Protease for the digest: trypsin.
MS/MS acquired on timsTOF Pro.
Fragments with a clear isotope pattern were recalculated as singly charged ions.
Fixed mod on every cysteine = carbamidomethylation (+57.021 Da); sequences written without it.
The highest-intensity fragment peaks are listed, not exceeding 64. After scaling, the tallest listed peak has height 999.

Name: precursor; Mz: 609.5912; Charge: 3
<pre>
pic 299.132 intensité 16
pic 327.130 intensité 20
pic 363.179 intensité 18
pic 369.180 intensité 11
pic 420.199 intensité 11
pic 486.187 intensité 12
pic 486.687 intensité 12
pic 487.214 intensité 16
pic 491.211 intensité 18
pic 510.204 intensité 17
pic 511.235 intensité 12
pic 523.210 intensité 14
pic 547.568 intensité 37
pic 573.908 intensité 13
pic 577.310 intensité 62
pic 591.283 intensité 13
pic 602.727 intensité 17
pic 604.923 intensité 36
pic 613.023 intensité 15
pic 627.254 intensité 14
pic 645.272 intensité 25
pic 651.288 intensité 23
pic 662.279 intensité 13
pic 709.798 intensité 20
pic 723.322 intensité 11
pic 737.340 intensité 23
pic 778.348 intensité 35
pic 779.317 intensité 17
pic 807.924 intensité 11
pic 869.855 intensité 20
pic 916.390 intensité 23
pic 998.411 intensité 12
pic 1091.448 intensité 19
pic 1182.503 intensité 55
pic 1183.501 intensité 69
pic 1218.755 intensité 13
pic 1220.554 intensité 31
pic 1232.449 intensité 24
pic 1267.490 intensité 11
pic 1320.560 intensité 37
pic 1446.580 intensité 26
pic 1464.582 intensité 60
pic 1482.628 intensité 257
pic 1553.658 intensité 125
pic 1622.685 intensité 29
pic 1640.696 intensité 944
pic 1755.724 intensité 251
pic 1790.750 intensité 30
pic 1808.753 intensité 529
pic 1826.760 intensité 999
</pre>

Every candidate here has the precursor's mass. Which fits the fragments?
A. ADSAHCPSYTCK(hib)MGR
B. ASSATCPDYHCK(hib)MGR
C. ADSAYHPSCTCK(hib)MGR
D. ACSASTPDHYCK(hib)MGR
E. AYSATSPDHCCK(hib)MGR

Candidate C.

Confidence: strong, 90%
Ions assigned: b4-H2O 327.130, y3 363.179, y5++ 369.180, b9-H2O++ 486.187, b9-H2O++ isotope 486.687, y13+++ 547.568, y4 577.310, b6-H2O 627.254, b6 645.272, y10-H2O++ 651.288, y5 737.340, y14-NH3++ 869.855, y7 998.411, y9 1182.503, y9 isotope 1183.501, b11-H2O 1232.449, b12-H2O 1446.580, b12 1464.582, y11 1482.628, y12 1553.658, y13-H2O 1622.685, y13 1640.696, y14 1755.724, precursor 1826.760